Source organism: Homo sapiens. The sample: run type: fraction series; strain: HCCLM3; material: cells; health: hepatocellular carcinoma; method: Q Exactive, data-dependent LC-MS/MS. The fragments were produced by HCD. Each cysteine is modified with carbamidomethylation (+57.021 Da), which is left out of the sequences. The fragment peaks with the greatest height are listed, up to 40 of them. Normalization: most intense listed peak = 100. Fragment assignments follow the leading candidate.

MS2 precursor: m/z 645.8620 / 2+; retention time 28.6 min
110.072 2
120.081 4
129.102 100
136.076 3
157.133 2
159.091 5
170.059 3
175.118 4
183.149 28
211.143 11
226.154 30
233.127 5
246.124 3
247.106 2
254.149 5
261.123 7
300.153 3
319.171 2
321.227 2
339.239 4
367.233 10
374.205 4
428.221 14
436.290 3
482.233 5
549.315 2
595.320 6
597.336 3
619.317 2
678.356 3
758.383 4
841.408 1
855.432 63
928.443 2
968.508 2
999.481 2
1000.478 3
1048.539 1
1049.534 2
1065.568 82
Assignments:
- y1, 175.118
- y3, 319.171
- y4, 482.233
- y5, 595.320
- y6, 758.383
- y7, 855.432
- y7++, 428.221
- y8, 968.508
- y9, 1065.568
- y10++, 597.336
- b2, 226.154
- b4, 436.290
- y9-NH3, 1048.539
- internal PI-CO, 183.149
- internal PI, 211.143
- internal PY-CO, 233.127
- internal PY, 261.123
- internal KPI, 339.239
- internal IPY, 374.205
- imm Y, 136.076
Top hit: PKPIPYIYGSR
How sure: confident
PTMs: none | Intensity explained: 64% | Bonds covered: 9 of 10 | From protein: Glucose-6-phosphate 1-dehydrogenase (G6PD, P11413) | Residues: 477-487